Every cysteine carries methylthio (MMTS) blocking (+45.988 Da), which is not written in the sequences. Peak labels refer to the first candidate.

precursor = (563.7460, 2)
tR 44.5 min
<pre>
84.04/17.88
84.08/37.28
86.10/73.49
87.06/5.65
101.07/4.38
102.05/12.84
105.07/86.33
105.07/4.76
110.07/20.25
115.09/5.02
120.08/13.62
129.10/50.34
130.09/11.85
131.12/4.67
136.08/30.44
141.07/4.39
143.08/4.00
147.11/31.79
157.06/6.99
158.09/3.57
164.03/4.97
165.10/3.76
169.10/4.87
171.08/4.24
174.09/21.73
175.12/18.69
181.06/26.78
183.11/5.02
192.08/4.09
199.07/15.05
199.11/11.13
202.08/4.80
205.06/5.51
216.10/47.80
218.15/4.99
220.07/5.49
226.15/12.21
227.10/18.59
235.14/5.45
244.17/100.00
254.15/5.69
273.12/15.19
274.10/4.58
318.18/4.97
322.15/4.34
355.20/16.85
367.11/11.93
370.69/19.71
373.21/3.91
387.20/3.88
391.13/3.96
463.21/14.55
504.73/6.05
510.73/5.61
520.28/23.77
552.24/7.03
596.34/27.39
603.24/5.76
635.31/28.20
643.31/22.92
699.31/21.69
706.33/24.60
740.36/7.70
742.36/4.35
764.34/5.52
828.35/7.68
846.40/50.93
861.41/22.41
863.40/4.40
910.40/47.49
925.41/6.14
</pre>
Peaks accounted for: y1 at 175.12, y2 at 322.15, y4 at 552.24, y5 at 699.31, y6 at 828.35, y7 at 925.41, y7 2+ at 463.21, b2 at 202.08, y1-NH3 at 158.09, y3-CH4SO at 387.20, y5-CH4SO at 635.31, y7-CH4SO at 861.41, a1 at 87.06, a2 at 174.09, imm(E-H2O) at 84.04, imm(E) at 102.05, imm(F) at 120.08
Ranking:
  NSPEFTEM[Oxidation]R - 90%
Mods: oxidation on M8 | Precursor mass error: +1.2 ppm | Explained intensity: 18% | Bonds covered: 6 of 8 | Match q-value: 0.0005 | Measured neutral mass: 1125.477 Da | Order not fixed by the main ion series: N1-S2, T6-E7

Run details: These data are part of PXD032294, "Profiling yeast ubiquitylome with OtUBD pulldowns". Sample species: Saccharomyces cerevisiae. The sample: material: whole cell lysate, affinity pulldown eluate; medium: YPD; time: mid-exponential phase. The proteins were cleaved with trypsin. Analysis was carried out on Q Exactive.